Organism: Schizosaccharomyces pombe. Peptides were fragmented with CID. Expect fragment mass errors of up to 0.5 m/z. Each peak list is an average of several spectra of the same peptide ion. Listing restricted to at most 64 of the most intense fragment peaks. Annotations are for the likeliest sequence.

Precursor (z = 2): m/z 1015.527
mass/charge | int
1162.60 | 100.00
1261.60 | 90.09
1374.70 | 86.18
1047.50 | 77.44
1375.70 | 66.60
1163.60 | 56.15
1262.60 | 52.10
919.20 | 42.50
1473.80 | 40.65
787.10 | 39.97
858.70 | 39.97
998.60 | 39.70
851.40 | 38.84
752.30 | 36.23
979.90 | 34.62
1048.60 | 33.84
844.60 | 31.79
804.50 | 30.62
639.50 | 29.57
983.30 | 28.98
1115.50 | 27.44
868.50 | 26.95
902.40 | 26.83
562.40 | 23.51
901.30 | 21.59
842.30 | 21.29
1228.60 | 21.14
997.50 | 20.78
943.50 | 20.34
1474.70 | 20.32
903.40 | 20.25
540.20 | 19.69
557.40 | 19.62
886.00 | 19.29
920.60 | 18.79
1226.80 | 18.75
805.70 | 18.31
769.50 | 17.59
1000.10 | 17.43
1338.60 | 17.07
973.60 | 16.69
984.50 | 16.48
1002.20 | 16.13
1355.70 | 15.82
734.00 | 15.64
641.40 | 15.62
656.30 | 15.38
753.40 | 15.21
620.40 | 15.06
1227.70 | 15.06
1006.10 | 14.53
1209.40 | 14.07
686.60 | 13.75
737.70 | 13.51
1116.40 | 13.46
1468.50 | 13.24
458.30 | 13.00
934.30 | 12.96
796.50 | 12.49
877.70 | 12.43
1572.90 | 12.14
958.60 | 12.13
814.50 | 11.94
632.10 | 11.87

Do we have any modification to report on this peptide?
Modified: yes (carbamidomethylation on C14).

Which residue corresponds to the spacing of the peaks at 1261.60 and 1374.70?
The gap is 113.10, which matches leucine or isoleucine (L/I), residue mass 113.08.

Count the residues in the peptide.
A total of 18 residues.

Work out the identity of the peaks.
y5 (562.40), y7 (804.50), y9 (1047.50), y10 (1162.60), y11 (1261.60), y12 (1374.70), y13 (1473.80), y14 (1572.90), y14 2+ (787.10), y15 2+ (844.60), y17 2+ (958.60), b4 (458.30), b6 (656.30), b7 (769.50), b8 (868.50), b12 (1355.70), b16 2+ (886.00), y8-NH3 (902.40), b5-NH3 (540.20), b7-NH3 (752.30), b8-NH3 (851.40), b12-NH3 (1338.60), b7-NH3 isotope (753.40), y9 isotope (1048.60), y10 isotope (1163.60), y11 isotope (1262.60), y12 isotope (1375.70), y13 isotope (1474.70)

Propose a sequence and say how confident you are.
NIDDVVLVDKDEIC[+57.0215]AAIK
Chance of being right: 0.99

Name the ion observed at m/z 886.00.
That's b16 2+ at m/z 886.00, in other words the first 16 residues (NIDDVVLVDKDEICAA), charge 2+.

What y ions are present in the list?
y5, y7, y9, y10, y11, y12, y13, y14, y15 and y17.